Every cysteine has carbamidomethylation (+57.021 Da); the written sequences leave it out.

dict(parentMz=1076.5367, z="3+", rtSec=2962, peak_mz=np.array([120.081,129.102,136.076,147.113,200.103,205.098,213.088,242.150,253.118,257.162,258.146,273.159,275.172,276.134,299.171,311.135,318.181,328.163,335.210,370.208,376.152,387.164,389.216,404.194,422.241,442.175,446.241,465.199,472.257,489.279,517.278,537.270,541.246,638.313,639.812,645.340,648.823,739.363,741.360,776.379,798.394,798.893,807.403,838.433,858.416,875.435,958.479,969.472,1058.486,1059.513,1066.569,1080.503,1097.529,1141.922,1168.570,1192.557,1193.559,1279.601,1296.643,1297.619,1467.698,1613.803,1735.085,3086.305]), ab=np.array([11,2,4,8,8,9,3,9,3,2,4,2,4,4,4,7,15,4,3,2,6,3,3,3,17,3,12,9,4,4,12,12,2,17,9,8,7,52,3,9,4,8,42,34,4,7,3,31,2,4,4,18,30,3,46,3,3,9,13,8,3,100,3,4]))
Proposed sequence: [Carbamyl]-MKGKNCVAIAADRRFGIQAQMVTTDFQK
Posterior probability: 0.90
Monoisotopic mass: 3226.6162 Da
Mass error: -8.6 ppm
Share of listed intensity explained: 80%
Bond coverage: 12 of 27
Measured neutral mass: 3226.588 Da
Residues the ladder does not order: M1-R14, F15-I17
Ion assignments: imm F = 120.081 | y1-H2O = 129.102 | y1 = 147.113 | internal QA = 200.103 | internal FG = 205.098 | internal IQ = 242.150 | y2-H2O = 257.162 | y2-NH3 = 258.146 | y2 = 275.172 | internal FQ = 276.134 | internal GIQ = 299.171 | internal FGI = 318.181 | internal QAQ = 328.163 | internal GIQA = 370.208 | y3 = 422.241 | internal FGIQ = 446.241 | internal TTDF = 465.199 | y4 = 537.270 | y5 = 638.313 | y11-H2O 2+ = 639.812 | y11 2+ = 648.823 | y6 = 739.363 | y14-H2O 2+ = 798.394 | y14-NH3 2+ = 798.893 | y14 2+ = 807.403 | y7 = 838.433 | y8 = 969.472 | y9-NH3 = 1080.503 | y9 = 1097.529 | y10 = 1168.570 | y11-NH3 = 1279.601 | y11 = 1296.643 | y14 = 1613.803

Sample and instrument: The sample originates from Homo sapiens. Fragmentation used: HCD.